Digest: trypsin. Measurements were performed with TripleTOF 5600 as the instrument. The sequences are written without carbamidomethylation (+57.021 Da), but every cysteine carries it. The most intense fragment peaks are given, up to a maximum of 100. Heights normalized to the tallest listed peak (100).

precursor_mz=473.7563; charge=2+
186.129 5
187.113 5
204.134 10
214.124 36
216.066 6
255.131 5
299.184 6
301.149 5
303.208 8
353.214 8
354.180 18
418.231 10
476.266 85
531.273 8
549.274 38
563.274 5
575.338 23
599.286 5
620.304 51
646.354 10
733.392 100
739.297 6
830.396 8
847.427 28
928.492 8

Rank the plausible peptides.
  VNLAMDVGK (high)

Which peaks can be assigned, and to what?
y7 = 733.39, y6 = 620.30, y5 = 549.27, y8 = 847.43, y2 = 204.13, y4 = 418.23, y3 = 303.21, y8-NH3 = 830.40

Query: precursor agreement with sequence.
By calculation the m/z is 473.7550, which means an error of +2.8 ppm.

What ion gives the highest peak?
Ion: y7. m/z: 733.392. Corresponds to the last 7 residues (LAMDVGK), charge 1+.

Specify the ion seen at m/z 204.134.
m/z 204.134 is labelled y2, which refers to the last 2 residues (GK), charge 1+.